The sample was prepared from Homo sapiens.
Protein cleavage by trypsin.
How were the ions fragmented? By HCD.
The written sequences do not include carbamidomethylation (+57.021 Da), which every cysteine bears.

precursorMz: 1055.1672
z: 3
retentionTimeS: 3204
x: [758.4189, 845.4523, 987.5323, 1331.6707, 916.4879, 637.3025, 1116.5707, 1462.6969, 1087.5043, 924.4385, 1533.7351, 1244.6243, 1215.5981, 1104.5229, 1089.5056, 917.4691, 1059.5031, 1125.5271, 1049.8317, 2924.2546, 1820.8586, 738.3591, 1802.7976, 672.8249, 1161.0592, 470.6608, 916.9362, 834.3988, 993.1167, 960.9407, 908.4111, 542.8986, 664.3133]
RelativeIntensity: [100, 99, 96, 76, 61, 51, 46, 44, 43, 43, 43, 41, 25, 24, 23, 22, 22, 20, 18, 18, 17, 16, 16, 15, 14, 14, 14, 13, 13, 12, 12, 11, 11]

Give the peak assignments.
758.42 -> y(7) | 845.45 -> y(8) +S | 916.49 -> y(9) +A | 987.53 -> y(10) +A | 1116.57 -> y(11) +E | 1244.62 -> y(12) +Q | 1331.67 -> y(13) +S | 1462.70 -> y(14) +M | 1533.74 -> y(15) +A | 637.30 -> b(5) | 738.36 -> b(6) +T | 924.44 -> b(7) +W | 1087.50 -> b(8) +Y | 1215.60 -> b(9) +K | 672.82 -> b(10) 2+ +E | 916.94 -> b(15) 2+ | 664.31 -> b(10)-NH3 2+ | 908.41 -> b(15)-NH3 2+ | 1059.50 -> a(8)

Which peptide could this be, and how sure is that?
1. HRDLDTWYKEQSAAMSQEAASPATVQSR (99%)

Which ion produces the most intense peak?
m/z: 758.4189 | Ion: y(7) | Description: the last 7 residues (PATVQSR), charge 1+

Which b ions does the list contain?
b5, b6, b7, b8, b9, b10 and b15.

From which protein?
Keratin, type I cytoskeletal 23 (KRT23, Q9C075), residues 256 to 283.